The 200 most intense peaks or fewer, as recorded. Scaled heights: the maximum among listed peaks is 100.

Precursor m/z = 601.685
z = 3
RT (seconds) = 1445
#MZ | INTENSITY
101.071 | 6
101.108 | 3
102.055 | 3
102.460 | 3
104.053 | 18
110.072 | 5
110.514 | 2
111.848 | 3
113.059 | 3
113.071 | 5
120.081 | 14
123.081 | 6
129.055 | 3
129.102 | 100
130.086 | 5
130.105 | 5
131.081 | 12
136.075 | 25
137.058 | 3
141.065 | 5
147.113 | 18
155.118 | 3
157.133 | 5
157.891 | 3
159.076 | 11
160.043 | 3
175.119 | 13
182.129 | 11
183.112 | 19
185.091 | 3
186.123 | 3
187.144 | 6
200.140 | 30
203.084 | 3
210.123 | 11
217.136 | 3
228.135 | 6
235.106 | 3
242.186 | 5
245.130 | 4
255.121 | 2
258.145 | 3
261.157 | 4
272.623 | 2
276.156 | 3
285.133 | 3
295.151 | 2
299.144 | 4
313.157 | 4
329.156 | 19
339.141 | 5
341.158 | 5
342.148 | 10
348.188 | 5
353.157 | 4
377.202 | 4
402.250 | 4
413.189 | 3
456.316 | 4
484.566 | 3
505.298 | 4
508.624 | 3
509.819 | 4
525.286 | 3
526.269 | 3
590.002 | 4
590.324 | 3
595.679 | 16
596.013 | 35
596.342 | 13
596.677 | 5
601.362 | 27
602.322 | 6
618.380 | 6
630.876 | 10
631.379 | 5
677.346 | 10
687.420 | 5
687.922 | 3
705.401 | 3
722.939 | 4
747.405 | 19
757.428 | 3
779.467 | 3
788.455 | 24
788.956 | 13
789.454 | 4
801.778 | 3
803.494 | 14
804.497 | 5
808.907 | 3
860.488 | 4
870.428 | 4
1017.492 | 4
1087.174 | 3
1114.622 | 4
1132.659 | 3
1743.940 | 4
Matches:
#1 QVMALKDTIGKLKTEK (99%)
Modified residues: none
Chemical formula: C79H143N21O24S
Monoisotopic mass: 1802.0336 Da
Bonds covered: 11 of 15
From protein: Outer dense fiber protein 2 (ODF2, Q5BJF6)
Position in protein: 224-239
Taxon: Homo sapiens
Fragment ions: a1 at 101.071, Imm-K at 101.108, Imm-E at 102.055, Imm-M at 104.053, y1-H2O at 129.102, y1-NH3 at 130.086, y1-H2O 13C at 130.105, y1 at 147.113, a2 at 200.140, b2-H2O at 210.123, b2 at 228.135, y2-H2O at 258.145, y2 at 276.156, b3-H2O at 341.158, b3-NH3 at 342.148, y3 at 377.202, y7++ at 402.250, b4-NH3 at 413.189, y4 at 505.298, b5-H2O at 525.286, b5-NH3 at 526.269, precursor-H2O+++ at 595.679, precursor-NH3+++ at 596.013, precursor-NH3+++ 13C at 596.342, precursor-NH3+++ 13C2 at 596.677, y5 at 618.380, y11++ at 630.876, y11++ 13C at 631.379, y12++ at 687.420, y12++ 13C at 687.922, b13-NH3++ at 705.401, y13++ at 722.939, y14-H2O++ at 779.467, y14++ at 788.455, y14++ 13C at 788.956, y14++ 13C2 at 789.454, y7 at 803.494, y7 13C at 804.497, b8-NH3 at 870.428, y10-H2O at 1114.622, y10 at 1132.659

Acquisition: In terms of species, the sample is from Homo sapiens. The digesting enzyme was trypsin. The fragmentation method was HCD.